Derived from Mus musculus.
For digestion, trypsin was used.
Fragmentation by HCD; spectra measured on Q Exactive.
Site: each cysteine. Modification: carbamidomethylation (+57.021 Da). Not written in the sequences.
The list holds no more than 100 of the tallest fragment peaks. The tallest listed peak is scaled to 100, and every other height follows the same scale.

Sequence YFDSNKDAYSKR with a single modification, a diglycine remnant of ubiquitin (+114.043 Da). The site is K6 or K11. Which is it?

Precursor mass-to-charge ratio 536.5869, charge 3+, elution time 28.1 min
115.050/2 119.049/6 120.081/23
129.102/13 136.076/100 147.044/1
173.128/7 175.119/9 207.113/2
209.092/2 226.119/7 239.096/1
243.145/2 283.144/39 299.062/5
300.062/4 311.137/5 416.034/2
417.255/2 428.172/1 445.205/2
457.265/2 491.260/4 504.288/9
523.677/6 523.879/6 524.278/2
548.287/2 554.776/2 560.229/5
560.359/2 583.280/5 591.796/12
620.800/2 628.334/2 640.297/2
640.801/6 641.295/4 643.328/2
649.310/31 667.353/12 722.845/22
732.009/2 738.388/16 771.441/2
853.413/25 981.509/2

K11 bears the modification, and the peptide is YFDSNKDAYSK(gg)R. y4+ at 667.353, y5+ at 738.388 and y6+ at 853.413 can be matched with the modification on K11, but not with it on K6.

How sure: confident, 99%
Matched peaks:
imm(F) 120.081
imm(Y) 136.076
y1+ 175.119
NK internal 243.145
a2+ 283.144
b2+ 311.137
y2+ 417.255
DSNK internal 445.205
y7++ 491.260
y3+ 504.288
y8++ 548.287
y9-NH3++ 583.280
y9++ 591.796
y10-H2O++ 640.297
y10-NH3++ 640.801
y10++ 649.310
y4+ 667.353
y11++ 722.845
y5+ 738.388
y6+ 853.413
y7+ 981.509